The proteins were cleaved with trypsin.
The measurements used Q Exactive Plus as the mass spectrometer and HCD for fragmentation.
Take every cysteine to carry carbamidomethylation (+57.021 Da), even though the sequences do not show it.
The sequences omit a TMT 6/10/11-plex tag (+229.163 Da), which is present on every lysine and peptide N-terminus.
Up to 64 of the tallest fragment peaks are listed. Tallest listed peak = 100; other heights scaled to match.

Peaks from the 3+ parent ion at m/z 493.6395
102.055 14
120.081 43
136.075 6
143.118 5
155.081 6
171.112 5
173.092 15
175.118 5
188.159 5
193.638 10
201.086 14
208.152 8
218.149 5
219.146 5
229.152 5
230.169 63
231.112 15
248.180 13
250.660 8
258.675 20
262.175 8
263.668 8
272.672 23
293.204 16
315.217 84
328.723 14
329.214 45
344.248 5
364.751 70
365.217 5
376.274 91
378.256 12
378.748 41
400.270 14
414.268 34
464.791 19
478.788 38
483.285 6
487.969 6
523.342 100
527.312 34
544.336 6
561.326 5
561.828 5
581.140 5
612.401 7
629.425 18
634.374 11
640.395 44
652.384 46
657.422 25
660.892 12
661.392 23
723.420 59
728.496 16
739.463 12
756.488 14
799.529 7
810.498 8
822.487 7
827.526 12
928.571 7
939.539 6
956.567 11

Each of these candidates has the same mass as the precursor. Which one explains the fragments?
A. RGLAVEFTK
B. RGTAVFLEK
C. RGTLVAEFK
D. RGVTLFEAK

C.

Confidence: 0.99
Assigned peaks:
ion	m/z
immonium E	102.06
immonium F	120.08
int. VA-CO	143.12
int. VA	171.11
int. AE-CO	173.09
b1 2+	193.64
int. AE	201.09
whole tag	230.17
y2 2+	262.18
b3-H2O 2+	263.67
b3 2+	272.67
b4 2+	329.21
y8 3+	365.22
y1	376.27
b5 2+	378.75
b6 2+	414.27
b7 2+	478.79
y2	523.34
b3-NH3	527.31
b3	544.34
a4	629.43
y3-H2O	634.37
b4-NH3	640.40
y3	652.38
b4	657.42
y4	723.42
a5	728.50
b5-NH3	739.46
b5	756.49
a6	799.53
b6-NH3	810.50
y5	822.49
b6	827.53
a7	928.57
b7-NH3	939.54
b7	956.57